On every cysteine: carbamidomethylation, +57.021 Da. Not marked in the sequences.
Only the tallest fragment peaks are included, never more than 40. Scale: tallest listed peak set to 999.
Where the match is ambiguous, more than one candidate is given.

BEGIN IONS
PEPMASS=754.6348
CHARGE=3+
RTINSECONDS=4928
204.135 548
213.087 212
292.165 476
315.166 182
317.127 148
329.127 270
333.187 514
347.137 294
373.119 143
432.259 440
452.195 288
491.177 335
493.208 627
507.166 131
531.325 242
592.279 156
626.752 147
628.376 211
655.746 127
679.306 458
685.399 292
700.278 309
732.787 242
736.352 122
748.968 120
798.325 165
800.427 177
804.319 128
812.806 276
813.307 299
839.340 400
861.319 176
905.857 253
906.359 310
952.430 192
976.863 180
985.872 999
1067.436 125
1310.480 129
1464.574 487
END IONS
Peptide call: YKCSVCPDYDLCSVCEGK plus a sodium ion in place of a proton (+21.982 Da), site not determined
ID confidence: strong
Source protein: Sequestosome-1 (SQSTM1, Q13501)
Neutral mass: 2260.883 Da
Identified fragments: y2 = 204.135, y4 = 493.208, y5 = 592.279, y6 = 679.306, y7 = 839.340, y8 = 952.430, y12 = 1464.574, y12^2 = 732.787, y13^2 = 812.806, y15^2 = 905.857, y16^2 = 985.872, y17^3 = 700.278, b2 = 292.165, b3 = 452.195, b6 = 798.325, b10 = 1310.480, b10^2 = 655.746, y3-H2O = 315.166, y16-H2O^2 = 976.863, p-NH3^3 = 748.968, int CSV-H2O = 329.127, int CSV = 347.137, int CSVC = 507.166, y13^2 iso1 = 813.307, y15^2 iso1 = 906.359

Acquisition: The sample material stems from Homo sapiens. Experimental condition: material: cell line lysate, R-catcher-enriched proteins; treatment: R-catcher pull-down (N-terminal arginylation binder); extract: whole-protein tryptic digest, high-pH RPLC fractionated; fraction: high-pH fraction 09. Digest: trypsin. Instrument and fragmentation method: Q Exactive, HCD.